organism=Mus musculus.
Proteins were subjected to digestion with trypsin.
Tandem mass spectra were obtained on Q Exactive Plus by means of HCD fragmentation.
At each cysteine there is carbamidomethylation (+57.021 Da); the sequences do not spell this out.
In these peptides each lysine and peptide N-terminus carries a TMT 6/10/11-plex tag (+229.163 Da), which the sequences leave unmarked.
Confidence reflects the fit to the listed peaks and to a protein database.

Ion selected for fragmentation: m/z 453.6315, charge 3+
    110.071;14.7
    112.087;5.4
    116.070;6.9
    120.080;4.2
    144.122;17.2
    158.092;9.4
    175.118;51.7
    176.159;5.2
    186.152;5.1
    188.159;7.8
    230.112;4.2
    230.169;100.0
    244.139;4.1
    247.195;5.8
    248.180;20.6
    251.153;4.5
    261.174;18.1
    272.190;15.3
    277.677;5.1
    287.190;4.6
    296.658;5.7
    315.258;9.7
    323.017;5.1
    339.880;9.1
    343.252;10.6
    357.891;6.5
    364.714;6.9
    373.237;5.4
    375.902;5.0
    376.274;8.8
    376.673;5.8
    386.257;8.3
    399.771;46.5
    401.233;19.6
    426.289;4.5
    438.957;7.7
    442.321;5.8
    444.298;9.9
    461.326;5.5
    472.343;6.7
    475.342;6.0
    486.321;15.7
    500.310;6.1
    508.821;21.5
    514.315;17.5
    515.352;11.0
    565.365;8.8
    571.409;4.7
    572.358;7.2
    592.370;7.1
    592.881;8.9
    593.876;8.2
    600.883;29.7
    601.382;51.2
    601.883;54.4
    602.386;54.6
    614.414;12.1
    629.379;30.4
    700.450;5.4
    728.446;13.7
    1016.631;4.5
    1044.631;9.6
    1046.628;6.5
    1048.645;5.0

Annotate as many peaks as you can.
112.087 -> imm R-17, 158.092 -> y1-17, 175.118 -> y1, 230.169 -> intact tag, 315.258 -> a1, 343.252 -> b1, 426.289 -> b2-18, 444.298 -> b2, 500.310 -> y7-17^2, 508.821 -> y7^2, 515.352 -> y2-17, 572.358 -> b3, 601.382 -> a4, 614.414 -> y3-17, 629.379 -> b4, 700.450 -> a5, 728.446 -> b5, 1016.631 -> y7

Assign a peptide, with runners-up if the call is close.
LTQGVVKR
Reliability: 0.99

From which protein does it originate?
NEDD8-activating enzyme E1 catalytic subunit (Uba3, Q8C878), residues 301 to 308.